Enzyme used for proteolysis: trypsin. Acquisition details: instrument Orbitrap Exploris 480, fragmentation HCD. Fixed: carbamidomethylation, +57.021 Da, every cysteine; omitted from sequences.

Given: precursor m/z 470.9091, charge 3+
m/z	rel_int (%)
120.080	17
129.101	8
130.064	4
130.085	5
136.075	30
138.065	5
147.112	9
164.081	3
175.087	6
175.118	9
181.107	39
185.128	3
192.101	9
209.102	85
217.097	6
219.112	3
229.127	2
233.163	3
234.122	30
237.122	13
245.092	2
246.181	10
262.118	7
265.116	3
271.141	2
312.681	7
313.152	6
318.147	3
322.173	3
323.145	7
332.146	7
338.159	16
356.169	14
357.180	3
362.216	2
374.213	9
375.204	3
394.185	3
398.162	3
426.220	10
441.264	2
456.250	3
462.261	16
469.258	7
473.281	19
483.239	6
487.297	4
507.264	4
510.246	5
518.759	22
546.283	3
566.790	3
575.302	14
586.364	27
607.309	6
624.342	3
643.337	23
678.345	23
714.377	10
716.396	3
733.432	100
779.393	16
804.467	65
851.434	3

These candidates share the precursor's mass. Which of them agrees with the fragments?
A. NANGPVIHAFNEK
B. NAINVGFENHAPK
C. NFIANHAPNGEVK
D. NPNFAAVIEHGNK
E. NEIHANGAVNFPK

The answer is C. A count of matched b and y ions gives 1 for A, 1 for B, 12 for C, 1 for D and 2 for E.

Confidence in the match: very high
Peak labels: 120.080 = imm F, 129.101 = y1-H2O, 130.085 = y1-NH3, 147.112 = y1, 234.122 = a2, 245.092 = b2-NH3, 246.181 = y2, 262.118 = b2, 322.173 = y6(2+), 323.145 = internal ANH, 375.204 = b3, 394.185 = internal ANHA, 426.220 = y8(2+), 483.239 = y9(2+), 546.283 = y5, 566.790 = y11-NH3(2+), 575.302 = y11(2+), 643.337 = y6, 714.377 = y7, 851.434 = y8